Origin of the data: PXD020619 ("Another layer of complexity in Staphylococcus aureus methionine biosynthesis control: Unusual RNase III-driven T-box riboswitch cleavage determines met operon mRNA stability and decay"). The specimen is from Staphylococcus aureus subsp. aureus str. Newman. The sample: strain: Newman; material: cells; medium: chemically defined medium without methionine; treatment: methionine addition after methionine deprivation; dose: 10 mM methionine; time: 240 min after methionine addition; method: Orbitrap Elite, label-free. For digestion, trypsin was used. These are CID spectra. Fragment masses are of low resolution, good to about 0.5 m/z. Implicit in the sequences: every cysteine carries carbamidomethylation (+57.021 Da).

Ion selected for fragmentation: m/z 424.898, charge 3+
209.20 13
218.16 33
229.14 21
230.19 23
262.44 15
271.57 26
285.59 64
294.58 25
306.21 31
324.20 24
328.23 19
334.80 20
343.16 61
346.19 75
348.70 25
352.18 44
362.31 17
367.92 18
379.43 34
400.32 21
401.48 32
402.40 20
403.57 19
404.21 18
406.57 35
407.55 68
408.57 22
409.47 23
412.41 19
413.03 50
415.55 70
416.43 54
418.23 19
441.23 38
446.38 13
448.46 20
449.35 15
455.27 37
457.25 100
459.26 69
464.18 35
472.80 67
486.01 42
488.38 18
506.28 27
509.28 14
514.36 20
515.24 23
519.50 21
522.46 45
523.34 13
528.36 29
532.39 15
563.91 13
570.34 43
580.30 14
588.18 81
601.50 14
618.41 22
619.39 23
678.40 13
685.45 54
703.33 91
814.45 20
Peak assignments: 457.25 is b4, 703.33 is y6, 346.19 is y3, 459.26 is y4, 407.55 is b7++, 285.59 is b5++, 343.16 is b6++, 352.18 is y6++, 570.34 is b5, 441.23 is y4-H2O, 464.18 is b8++, 218.16 is y2, 528.36 is b9++ or y9-H2O++, 294.58 is y5++, 230.19 is y4++, 229.14 is b4++, 814.45 is b7, 328.23 is b3, 563.91 is b10++ or y10-H2O++
Top candidate: KAQELDELQAK
Estimated confidence: 99%
Competing matches: nothing close
Molecular formula: C54H93N15O20 | Monoisotopic mass: 1271.6721 Da | Backbone bonds with an ion: 7 of 10 | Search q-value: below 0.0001 | Protein: Glutamyl-tRNA(Gln) amidotransferase subunit A (gatA, A6QIC8) | Position in protein: 54-64 | Organism: Staphylococcus aureus | Precursor neutral mass: 1271.672 Da | Stretches of unproven order: K1-Q3, A10-K11